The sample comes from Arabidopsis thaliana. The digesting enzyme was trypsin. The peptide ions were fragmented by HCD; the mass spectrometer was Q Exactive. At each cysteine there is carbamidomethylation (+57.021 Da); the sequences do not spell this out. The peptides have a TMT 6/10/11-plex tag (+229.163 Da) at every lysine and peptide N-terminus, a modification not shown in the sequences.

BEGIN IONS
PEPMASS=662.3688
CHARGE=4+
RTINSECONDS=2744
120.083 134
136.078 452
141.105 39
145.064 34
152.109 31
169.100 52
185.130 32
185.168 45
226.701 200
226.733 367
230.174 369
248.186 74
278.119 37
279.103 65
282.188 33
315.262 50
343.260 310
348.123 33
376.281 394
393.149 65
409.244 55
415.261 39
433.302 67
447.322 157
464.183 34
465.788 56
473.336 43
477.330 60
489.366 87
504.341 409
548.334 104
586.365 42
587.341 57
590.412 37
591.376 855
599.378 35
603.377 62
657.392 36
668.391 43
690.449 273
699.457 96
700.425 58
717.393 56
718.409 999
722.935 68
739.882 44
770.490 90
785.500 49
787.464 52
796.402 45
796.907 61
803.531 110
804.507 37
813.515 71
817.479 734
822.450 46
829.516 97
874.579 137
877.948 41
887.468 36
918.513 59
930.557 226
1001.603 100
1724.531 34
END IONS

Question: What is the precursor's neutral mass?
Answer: With 1.00728 as the proton mass, (m/z − 1.00728) × 4 = 2645.446 Da.

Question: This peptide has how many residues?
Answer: A total of 20 residues.

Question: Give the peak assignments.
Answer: 718.409: b4, 591.376: y4, 817.479: b5, 136.078: imm. Y, 504.341: y3, 376.281: y1, 230.174: whole tag, 343.260: b1, 690.449: y5, 930.557: b6, 447.322: y2, 874.579: y7, 803.531: y6, 1001.603: b7, 393.149: internal YDN, 279.103: internal YD, 603.377: b3, 315.262: a1, 278.119: internal NY, 464.183: internal DNYA, 145.064: internal SG, 185.130: internal IA

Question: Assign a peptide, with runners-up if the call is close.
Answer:
1. LPYDVIATDYDNYALVSGAK (confidence 0.99)

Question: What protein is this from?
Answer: Chloroplastic lipocalin (CHL, Q9STS7), residues 237 to 256 (not unique: other genes encoding it, 1).

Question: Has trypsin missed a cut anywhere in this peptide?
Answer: None present.

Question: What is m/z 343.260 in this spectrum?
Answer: The signal at m/z 343.260 is annotated b1: the first residue (L), charge 1+.

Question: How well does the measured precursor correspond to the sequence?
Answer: The m/z calculates to 662.3571, so the error is +17.6 ppm.